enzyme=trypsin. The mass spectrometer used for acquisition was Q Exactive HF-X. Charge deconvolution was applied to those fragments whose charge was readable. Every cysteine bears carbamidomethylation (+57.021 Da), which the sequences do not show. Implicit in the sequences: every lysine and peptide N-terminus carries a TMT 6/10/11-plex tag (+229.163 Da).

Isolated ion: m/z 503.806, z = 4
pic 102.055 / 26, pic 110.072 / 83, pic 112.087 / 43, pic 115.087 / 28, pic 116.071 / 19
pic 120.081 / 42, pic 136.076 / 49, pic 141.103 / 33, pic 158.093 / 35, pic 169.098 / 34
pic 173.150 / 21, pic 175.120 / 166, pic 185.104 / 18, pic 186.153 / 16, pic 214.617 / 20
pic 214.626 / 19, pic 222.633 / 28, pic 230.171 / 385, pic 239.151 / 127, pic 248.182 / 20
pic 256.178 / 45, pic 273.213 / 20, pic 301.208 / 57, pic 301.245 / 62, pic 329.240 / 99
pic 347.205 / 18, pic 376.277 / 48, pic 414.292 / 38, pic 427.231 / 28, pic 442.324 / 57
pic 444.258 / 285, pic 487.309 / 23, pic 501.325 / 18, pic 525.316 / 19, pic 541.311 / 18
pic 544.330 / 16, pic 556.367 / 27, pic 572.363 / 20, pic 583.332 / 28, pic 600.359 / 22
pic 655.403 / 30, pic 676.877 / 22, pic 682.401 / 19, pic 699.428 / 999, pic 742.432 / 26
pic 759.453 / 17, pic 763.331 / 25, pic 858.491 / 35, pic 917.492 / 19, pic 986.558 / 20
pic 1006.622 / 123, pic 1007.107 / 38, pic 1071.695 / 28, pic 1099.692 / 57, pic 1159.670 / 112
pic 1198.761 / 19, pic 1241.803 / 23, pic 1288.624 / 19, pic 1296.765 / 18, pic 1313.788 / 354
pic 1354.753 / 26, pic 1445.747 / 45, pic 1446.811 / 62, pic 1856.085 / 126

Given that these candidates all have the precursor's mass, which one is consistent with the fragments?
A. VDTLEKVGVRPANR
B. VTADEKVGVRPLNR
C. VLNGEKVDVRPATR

C, which is VLNGEKVDVRPATR. Matched ions (b and y): 3 for A, 4 for B and 13 for C.

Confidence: secure, 99%
Assigned peaks: 175.120 is y1 +R, 347.205 is y3 +AT, 444.258 is y4 +P, 222.633 is y4^2+, 600.359 is y5 +R, 699.428 is y6 +V, 329.240 is b1 +V, 442.324 is b2 +L, 556.367 is b3 +N, 742.432 is b5 +GE, 1099.692 is b6 +K, 1198.761 is b7 +V, 1313.788 is b8 +D, 158.093 is y1-NH3, 427.231 is y4-NH3, 583.332 is y5-NH3, 682.401 is y6-NH3, 1296.765 is b8-NH3, 301.245 is a1, 1071.695 is a6, 141.103 is int. PA-CO, 169.098 is int. PA, 256.178 is int. VR, 487.309 is int. EK, 544.330 is int. GEK, 572.363 is int. KVD, 102.055 is imm. E, 112.087 is imm. R-NH3, 230.171 is whole tag